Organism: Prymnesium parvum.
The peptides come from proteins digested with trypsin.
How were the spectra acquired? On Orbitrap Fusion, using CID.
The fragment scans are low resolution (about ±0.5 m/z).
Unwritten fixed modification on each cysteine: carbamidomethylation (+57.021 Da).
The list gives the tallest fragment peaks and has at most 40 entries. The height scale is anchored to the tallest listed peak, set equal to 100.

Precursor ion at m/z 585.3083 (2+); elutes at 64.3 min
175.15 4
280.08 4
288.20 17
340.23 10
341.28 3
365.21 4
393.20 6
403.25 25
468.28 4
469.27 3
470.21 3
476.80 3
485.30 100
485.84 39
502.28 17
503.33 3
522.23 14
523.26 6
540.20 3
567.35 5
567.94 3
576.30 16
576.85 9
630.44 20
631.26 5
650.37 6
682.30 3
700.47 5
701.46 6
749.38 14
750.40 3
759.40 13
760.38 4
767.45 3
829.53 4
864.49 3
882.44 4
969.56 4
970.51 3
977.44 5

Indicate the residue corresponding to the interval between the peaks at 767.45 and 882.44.
Peak-to-peak difference 114.99; matches aspartate (D), residue mass 115.03.

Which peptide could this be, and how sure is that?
{"EAPLEQVDIR": "99%"}

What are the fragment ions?
175.15	y1
280.08	b3-18
288.20	y2
393.20	b4-18
403.25	y3
485.30	y8^2 or y4-17
502.28	y4
503.33	y4 iso1
522.23	b5-18
540.20	b5
576.30	precursor-18^2
630.44	y5
631.26	y5 iso1
650.37	b6-18
749.38	b7-18
759.40	y6
760.38	y6 iso1
767.45	b7
864.49	b8-18
882.44	b8
969.56	y8
970.51	y8 iso1
977.44	b9-18